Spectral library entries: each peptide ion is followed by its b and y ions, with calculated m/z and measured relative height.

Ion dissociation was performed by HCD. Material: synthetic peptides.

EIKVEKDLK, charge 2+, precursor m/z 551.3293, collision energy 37
• 147.11/809 <y1>
• 243.13/70 <b2>
• 260.20/999 <y2>
• 375.22/260 <y3>
• 430.27/240 <y7²⁺>
• 470.30/130 <b4>
• 486.81/60 <y8²⁺>
• 503.32/240 <y4>
• 632.36/410 <y5>
• 731.43/729 <y6>
• 842.46/90 <b7>
• 859.52/460 <y7>
• 955.55/60 <b8>

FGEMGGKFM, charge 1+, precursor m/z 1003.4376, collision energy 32
• 150.06/10 <y1>
• 205.10/320 <b2>
• 297.13/170 <y2>
• 334.14/999 <b3>
• 425.22/310 <y3>
• 465.18/130 <b4>
• 482.24/210 <y4>
• 522.20/130 <b5>
• 539.26/280 <y5>
• 579.22/140 <b6>
• 670.31/200 <y6>
• 707.32/470 <b7>
• 799.35/50 <y7>
• 854.39/539 <b8>
• 856.37/80 <y8>

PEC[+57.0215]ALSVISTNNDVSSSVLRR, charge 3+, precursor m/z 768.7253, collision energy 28
• 175.12/50 <y1>
• 227.10/390 <b2>
• 387.13/280 <b3>
• 452.27/90 <y8²⁺>
• 458.17/240 <b4>
• 571.25/170 <b5>
• 623.83/10 <y11²⁺>
• 658.29/50 <b6>
• 674.35/70 <y12²⁺>
• 717.87/250 <y13²⁺>
• 757.35/50 <b7>
• 774.41/450 <y14²⁺>
• 823.94/320 <y15²⁺>
• 867.46/999 <y16²⁺>
• 870.44/30 <b8>
• 903.54/40 <y8>
• 924.00/519 <y17²⁺>
• 959.52/390 <y18²⁺>
• 1039.54/789 <y19²⁺>
• 1104.06/210 <y20²⁺>

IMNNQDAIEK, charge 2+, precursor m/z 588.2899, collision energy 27
• 147.11/120 <y1>
• 245.13/390 <b2>
• 276.16/170 <y2>
• 359.17/80 <b3>
• 389.24/80 <y3>
• 409.21/30 <y7²⁺>
• 460.28/120 <y4>
• 466.23/120 <y8²⁺>
• 473.22/30 <b4>
• 531.75/310 <y9²⁺>
• 575.30/150 <y5>
• 601.28/20 <b5>
• 703.36/110 <y6>
• 716.30/10 <b6>
• 787.34/20 <b7>
• 817.41/220 <y7>
• 931.45/999 <y8>
• 1062.49/260 <y9>

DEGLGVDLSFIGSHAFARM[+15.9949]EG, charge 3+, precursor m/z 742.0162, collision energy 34
• 245.08/629 <b2>
• 302.10/999 <b3>
• 352.12/10 <y3>
• 415.18/50 <b4>
• 467.71/30 <y8²⁺>
• 472.20/30 <b5>
• 508.22/40 <y4>
• 511.23/20 <y9²⁺>
• 539.74/50 <y10²⁺>
• 571.27/20 <b6>
• 579.26/50 <y5>
• 596.28/60 <y11²⁺>
• 669.82/60 <y12²⁺>
• 713.33/110 <y13²⁺>
• 714.34/30 <b14²⁺>
• 726.32/70 <y6>
• 769.87/80 <y14²⁺>
• 797.36/80 <y7>
• 827.39/160 <y15²⁺>
• 876.92/70 <y16²⁺>
• 905.43/210 <y17²⁺>
• 934.42/40 <y8>
• 961.98/20 <y18²⁺>
• 990.49/50 <y19²⁺>
• 1021.45/40 <y9>
• 1078.47/170 <y10>
• 1191.56/60 <y11>
• 1338.63/20 <y12>
• 1425.66/10 <y13>

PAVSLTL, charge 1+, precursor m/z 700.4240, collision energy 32
• 169.10/999 <b2>
• 233.15/240 <y2>
• 268.17/769 <b3>
• 346.23/30 <y3>
• 355.20/719 <b4>
• 433.27/20 <y4>
• 468.28/260 <b5>
• 532.33/30 <y5>
• 569.33/180 <b6>

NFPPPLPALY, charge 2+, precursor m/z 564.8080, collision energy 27
• 182.08/999 <y1>
• 262.12/360 <b2>
• 295.17/559 <y2>
• 359.17/270 <b3>
• 463.26/450 <y4>
• 666.36/609 <b6>
• 770.44/290 <y7>
• 834.45/739 <b8>
• 867.50/759 <y8>
• 947.53/150 <b9>

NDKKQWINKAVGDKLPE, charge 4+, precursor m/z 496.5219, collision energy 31
• 148.06/120 <y1>
• 230.08/20 <b2>
• 245.11/999 <y2>
• 358.20/50 <y3>
• 379.21/30 <y7²⁺>
• 409.56/30 <b10³⁺>
• 442.58/40 <b11³⁺>
• 478.77/20 <y9²⁺>
• 486.27/30 <b4>
• 499.93/20 <b13³⁺>
• 542.64/60 <y14³⁺>
• 578.32/70 <b9²⁺>
• 580.32/100 <b15³⁺>
• 585.34/20 <y15³⁺>
• 601.32/30 <y5>
• 612.68/50 <b16³⁺>
• 613.84/70 <b10²⁺>
• 614.33/80 <b5>
• 658.34/140 <y6>
• 663.37/20 <b11²⁺>
• 685.38/10 <y12²⁺>
• 749.41/50 <y13²⁺>
• 757.41/150 <y7>
• 813.45/170 <y14²⁺>
• 828.45/40 <y8>

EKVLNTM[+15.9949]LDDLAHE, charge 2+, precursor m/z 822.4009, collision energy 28
• 148.06/88 <y1>
• 258.14/280 <b2>
• 285.12/999 <y2>
• 356.16/245 <y3>
• 357.21/789 <b3>
• 469.24/263 <y4>
• 470.30/280 <b4>
• 584.34/88 <b5>
• 587.76/35 <y10²⁺>
• 588.28/105 <b10²⁺>
• 693.83/53 <y12²⁺>
• 699.29/140 <y6>
• 748.87/350 <b13²⁺>
• 757.88/210 <y13²⁺>
• 812.38/193 <y7>
• 832.42/53 <b7>
• 959.41/175 <y8>
• 1060.46/386 <y9>
• 1174.50/543 <y10>
• 1175.56/280 <b10>
• 1287.59/561 <y11>
• 1359.68/263 <b12>
• 1386.66/263 <y12>

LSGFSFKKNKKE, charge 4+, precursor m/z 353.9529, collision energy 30
• 148.06/110 <y1>
• 201.12/50 <b2>
• 258.14/10 <b3>
• 276.16/180 <y2>
• 323.70/10 <y5²⁺>
• 336.87/20 <y8³⁺>
• 385.89/90 <y9³⁺>
• 387.75/170 <y6²⁺>
• 404.25/60 <y3>
• 404.90/40 <y10³⁺>
• 433.91/50 <y11³⁺>
• 461.28/220 <y7²⁺>
• 504.80/999 <y8²⁺>
• 518.29/100 <y4>
• 569.32/60 <b10²⁺>
• 578.33/390 <y9²⁺>
• 606.84/440 <y10²⁺>
• 646.39/200 <y5>
• 774.48/160 <y6>
• 921.55/50 <y7>
• 1008.58/30 <y8>

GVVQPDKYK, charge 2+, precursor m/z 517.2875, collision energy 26
• 147.11/50 <y1>
• 157.10/140 <b2>
• 256.17/210 <b3>
• 310.18/30 <y2>
• 384.22/70 <b4>
• 389.71/30 <y6²⁺>
• 438.27/90 <y3>
• 439.24/340 <y7²⁺>
• 488.78/30 <y8²⁺>
• 553.30/20 <y4>
• 596.30/20 <b6>
• 650.35/999 <y5>
• 724.40/10 <b7>
• 778.41/180 <y6>
• 877.48/230 <y7>
• 887.46/50 <b8>

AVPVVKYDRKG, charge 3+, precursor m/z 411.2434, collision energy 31
• 171.11/204 <b2>
• 180.62/34 <y3²⁺>
• 204.13/11 <y2>
• 319.67/34 <y5²⁺>
• 360.24/102 <y3>
• 383.71/182 <y6²⁺>
• 433.25/397 <y7²⁺>
• 475.26/114 <y4>
• 482.78/341 <y8²⁺>
• 531.31/999 <y9²⁺>
• 638.33/352 <y5>
• 766.42/284 <y6>
• 865.49/307 <y7>
• 964.56/45 <y8>

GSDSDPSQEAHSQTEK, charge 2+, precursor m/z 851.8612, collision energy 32
• 145.06/53 <b2>
• 147.11/126 <y1>
• 260.09/95 <b3>
• 276.16/74 <y2>
• 347.12/95 <b4>
• 377.20/147 <y3>
• 462.15/168 <b5>
• 505.26/32 <y4>
• 572.77/84 <y10²⁺>
• 592.29/284 <y5>
• 621.29/999 <y11²⁺>
• 646.23/53 <b7>
• 678.80/53 <y12²⁺>
• 722.32/63 <y13²⁺>
• 729.35/200 <y6>
• 774.29/53 <b8>
• 800.39/210 <y7>
• 903.33/42 <b9>
• 929.43/189 <y8>
• 1057.49/53 <y9>
• 1111.43/53 <b11>
• 1144.52/137 <y10>
• 1241.58/526 <y11>
• 1326.52/63 <b13>
• 1356.60/42 <y12>
• 1556.61/32 <b15>

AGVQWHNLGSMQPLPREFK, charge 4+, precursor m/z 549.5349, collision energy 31
• 129.07/120 <b2>
• 147.11/80 <y1>
• 228.13/180 <b3>
• 294.18/190 <y2>
• 338.69/40 <y5²⁺>
• 356.19/30 <b4>
• 397.19/20 <b7²⁺>
• 443.76/250 <y7²⁺>
• 453.73/20 <b8²⁺>
• 507.79/20 <y8²⁺>
• 525.76/20 <b10²⁺>
• 551.96/70 <y14³⁺>
• 579.32/10 <y4>
• 591.28/20 <b11²⁺>
• 613.98/100 <y15³⁺>
• 616.83/50 <y10²⁺>
• 645.34/200 <y11²⁺>
• 656.67/40 <y16³⁺>
• 676.38/519 <y5>
• 679.33/40 <b6>
• 689.69/40 <y17³⁺>
• 701.88/50 <y12²⁺>
• 708.70/70 <y18³⁺>
• 758.90/110 <y13²⁺>
• 789.46/60 <y6>
• 793.37/30 <b7>
• 827.43/100 <y14²⁺>
• 886.51/999 <y7>
• 920.47/40 <y15²⁺>
• 963.48/20 <b9>
• 1014.57/50 <y8>
• 1050.51/20 <b10>
• 1181.55/10 <b11>
• 1289.67/10 <y11>